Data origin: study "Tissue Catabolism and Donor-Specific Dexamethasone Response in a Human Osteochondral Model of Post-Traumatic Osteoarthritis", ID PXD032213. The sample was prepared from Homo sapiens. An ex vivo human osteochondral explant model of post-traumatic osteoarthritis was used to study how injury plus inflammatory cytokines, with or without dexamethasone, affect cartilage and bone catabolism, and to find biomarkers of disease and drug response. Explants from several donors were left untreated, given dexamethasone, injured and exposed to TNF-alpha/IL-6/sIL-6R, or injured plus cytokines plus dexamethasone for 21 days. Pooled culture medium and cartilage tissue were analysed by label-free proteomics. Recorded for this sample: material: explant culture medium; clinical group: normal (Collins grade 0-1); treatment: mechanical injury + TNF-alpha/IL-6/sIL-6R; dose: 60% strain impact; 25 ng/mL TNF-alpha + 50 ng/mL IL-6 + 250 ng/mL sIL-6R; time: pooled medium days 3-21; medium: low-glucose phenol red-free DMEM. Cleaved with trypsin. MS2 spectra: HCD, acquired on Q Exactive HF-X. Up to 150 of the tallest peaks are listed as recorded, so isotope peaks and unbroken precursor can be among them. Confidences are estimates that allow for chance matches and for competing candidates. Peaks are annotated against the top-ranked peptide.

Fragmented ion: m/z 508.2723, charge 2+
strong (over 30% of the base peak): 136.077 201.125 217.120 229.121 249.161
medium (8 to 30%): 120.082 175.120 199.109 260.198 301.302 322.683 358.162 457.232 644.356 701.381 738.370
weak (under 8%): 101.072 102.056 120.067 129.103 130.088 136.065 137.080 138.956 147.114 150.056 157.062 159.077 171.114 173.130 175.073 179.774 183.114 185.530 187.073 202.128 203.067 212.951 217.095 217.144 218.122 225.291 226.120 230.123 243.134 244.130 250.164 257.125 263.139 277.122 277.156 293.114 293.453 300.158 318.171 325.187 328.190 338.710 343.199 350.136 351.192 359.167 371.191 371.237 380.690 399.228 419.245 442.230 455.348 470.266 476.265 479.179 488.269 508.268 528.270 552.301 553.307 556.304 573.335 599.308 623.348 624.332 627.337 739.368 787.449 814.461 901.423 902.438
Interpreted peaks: y1-H2O 102.06 | y1 120.07 | y2-H2O 199.11 | a2 201.13 | a2 isotope 202.13 | y2 217.12 | y2 isotope 218.12 | internal AAT-H2O 226.12 | b2 229.12 | b2 isotope 230.12 | internal AAT 244.13 | y3-H2O 300.16 | y3 318.17 | internal EVV 328.19 | internal VAAT 343.20 | b3 358.16 | b3 isotope 359.17 | y4-H2O 371.19 | internal EVVA 399.23 | y5-H2O 442.23 | b4 457.23 | b5 556.30 | b6 627.34
Peptide: DLEVVAATPT 0.99
Molecular formula: C44H74N10O17 | Mass error: +6.6 ppm | Share of listed intensity explained: 42% | Bond coverage: 8 of 9 | Protein match: Fibronectin (FN1, P02751) | Residues: 1544-1553 | Measured neutral mass: 1014.530 Da | Specificity: one end was not made by the enzyme